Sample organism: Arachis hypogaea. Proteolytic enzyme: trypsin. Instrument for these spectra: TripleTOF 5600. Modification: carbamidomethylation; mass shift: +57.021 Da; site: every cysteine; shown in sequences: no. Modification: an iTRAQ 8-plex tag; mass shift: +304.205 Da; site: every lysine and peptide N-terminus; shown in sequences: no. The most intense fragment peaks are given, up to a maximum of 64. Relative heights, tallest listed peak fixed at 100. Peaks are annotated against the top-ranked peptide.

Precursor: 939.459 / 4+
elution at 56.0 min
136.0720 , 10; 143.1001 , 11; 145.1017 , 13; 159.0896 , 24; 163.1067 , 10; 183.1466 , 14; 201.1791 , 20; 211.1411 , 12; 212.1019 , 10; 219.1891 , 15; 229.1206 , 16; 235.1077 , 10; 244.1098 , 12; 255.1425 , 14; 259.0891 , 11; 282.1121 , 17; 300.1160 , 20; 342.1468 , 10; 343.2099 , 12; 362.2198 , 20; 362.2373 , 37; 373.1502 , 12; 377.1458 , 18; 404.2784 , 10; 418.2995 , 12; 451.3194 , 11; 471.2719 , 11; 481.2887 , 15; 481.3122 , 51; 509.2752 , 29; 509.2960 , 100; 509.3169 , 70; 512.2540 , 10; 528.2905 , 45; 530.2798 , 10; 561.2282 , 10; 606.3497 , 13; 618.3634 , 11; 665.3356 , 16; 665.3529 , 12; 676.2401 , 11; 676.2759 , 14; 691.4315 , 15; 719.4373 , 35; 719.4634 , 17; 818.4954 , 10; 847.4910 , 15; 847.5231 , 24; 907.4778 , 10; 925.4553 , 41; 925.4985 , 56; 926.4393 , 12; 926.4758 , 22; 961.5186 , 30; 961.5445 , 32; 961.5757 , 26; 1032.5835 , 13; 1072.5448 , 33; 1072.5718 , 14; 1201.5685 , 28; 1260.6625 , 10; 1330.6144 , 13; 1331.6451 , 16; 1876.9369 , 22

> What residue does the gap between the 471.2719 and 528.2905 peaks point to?
Taking the difference yields 57.0186, in agreement with glycine (G), residue mass 57.0215.

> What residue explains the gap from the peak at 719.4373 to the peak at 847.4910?
It works out to 128.0537, which fits glutamine (Q) (residue mass 128.0586).

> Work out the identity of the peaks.
343.2099 is y3 +APR, 471.2719 is y5 +GA, 528.2905 is y6 +G, 665.3529 is y7 +H, 925.4553 is y9 +PY, 1072.5448 is y10 +F, 1201.5685 is y11 +E, 1330.6144 is y12 +E, 362.2373 is b1 +G, 509.2960 is b2 +F, 606.3497 is b3 +P, 719.4373 is b4 +I, 847.4910 is b5 +Q, 961.5445 is b6 +N, 1260.6625 is b9 +PSD, 255.1425 is y2-NH3, 481.3122 is a2, 212.1019 is int. NP, 229.1206 is int. VE, 244.1098 is int. GW, 373.1502 is int. GWE, 377.1458 is int. DFN, 561.2282 is int. PSDFN, 159.0896 is W immonium

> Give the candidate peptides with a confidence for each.
GFPIQNPSDFNDVVEAFGWEEFPYHGGAAPR (99%)

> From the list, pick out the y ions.
y3, y5, y6, y7, y9, y10, y11 and y12.

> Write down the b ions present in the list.
b1, b2, b3, b4, b5, b6 and b9.